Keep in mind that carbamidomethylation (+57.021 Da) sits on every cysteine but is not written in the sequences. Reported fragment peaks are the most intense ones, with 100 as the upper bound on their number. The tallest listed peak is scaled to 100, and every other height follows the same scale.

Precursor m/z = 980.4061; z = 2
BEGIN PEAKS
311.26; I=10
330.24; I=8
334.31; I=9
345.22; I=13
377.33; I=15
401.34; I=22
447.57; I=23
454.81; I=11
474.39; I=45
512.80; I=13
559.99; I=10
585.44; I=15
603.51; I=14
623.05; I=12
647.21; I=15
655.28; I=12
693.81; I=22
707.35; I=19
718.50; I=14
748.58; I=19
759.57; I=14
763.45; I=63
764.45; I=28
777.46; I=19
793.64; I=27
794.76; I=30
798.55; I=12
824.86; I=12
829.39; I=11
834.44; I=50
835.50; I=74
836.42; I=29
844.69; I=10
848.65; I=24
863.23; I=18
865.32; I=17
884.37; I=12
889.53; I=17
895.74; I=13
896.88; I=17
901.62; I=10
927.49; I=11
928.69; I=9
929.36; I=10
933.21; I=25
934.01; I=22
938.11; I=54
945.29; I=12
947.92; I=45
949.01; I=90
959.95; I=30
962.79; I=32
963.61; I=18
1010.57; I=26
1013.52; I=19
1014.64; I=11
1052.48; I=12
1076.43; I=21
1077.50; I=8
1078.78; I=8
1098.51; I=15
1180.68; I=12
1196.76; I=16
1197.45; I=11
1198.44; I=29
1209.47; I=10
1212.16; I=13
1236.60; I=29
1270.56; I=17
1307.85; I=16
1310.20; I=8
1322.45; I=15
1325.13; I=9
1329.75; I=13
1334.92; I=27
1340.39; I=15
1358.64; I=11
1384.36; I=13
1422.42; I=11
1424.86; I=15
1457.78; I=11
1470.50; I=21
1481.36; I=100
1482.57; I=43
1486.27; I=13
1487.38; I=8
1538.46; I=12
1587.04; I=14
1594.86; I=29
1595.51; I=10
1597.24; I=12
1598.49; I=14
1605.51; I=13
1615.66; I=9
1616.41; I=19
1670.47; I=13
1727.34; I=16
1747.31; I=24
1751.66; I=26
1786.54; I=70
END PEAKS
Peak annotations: y6 (763.45) | y7 (834.44) | y4 (474.39) | y10 (1236.60) | y13 (1594.86) | y6 iso1 (764.45) | b6-NH3 (707.35) | b8 (1013.52) | a9 (1098.51) | y5-H2O (585.44) | y5 (603.51) | y3 (345.22) | b7 (884.37) | b8 iso1 (1014.64) | b13 (1615.66)
Interpretation: M[Oxidation]SMNPFCEIACEEAVR
Probability correct: 75%
Other possibilities: MSM[Oxidation]NPFCEIACEEAVR [20%]
The fragments leave the site open.

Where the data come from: Proteins were digested with trypsin. Precursors were fragmented using CID. Fragments were measured at unit resolution, so match them within 0.5 m/z.